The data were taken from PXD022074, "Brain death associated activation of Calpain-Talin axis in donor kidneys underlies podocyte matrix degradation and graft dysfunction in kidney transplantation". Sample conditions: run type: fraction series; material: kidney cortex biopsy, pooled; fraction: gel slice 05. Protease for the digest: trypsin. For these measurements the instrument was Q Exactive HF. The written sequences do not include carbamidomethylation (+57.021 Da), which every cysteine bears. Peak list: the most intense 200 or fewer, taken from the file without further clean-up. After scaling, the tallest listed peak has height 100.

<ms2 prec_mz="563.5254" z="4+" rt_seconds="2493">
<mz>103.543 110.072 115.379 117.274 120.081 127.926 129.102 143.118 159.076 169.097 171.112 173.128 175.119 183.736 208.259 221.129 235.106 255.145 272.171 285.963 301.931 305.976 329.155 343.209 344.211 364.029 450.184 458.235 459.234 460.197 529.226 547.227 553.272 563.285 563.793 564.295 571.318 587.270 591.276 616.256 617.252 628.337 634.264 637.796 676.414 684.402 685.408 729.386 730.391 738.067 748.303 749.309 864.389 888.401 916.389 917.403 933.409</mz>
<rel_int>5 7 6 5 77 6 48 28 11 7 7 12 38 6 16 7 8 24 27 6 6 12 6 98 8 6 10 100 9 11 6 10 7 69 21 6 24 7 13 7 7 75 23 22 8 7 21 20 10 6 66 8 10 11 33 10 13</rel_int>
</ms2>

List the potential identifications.
RGDMSSNPAKETFTTGLDAPR (99%)

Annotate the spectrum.
175.119 is y1, 272.171 is y2, 343.209 is y3, 458.235 is y4, 571.318 is y5, 628.337 is y6, 729.386 is y7, 329.155 is b3, 460.197 is b4, 547.227 is b5, 634.264 is b6, 748.303 is b7, 916.389 is b9, 587.270 is b11(2+), 637.796 is b12(2+), 255.145 is y2-NH3, 616.256 is b6-H2O, 450.184 is b9-NH3(2+), 888.401 is a9, 143.118 is int GL-CO, 159.076 is int TG, 169.097 is int PA, 171.112 is int GL, 120.081 is Imm-F, 344.211 is y3 M+1, 459.234 is y4 M+1, 730.391 is y7 M+1, 749.309 is b7 M+1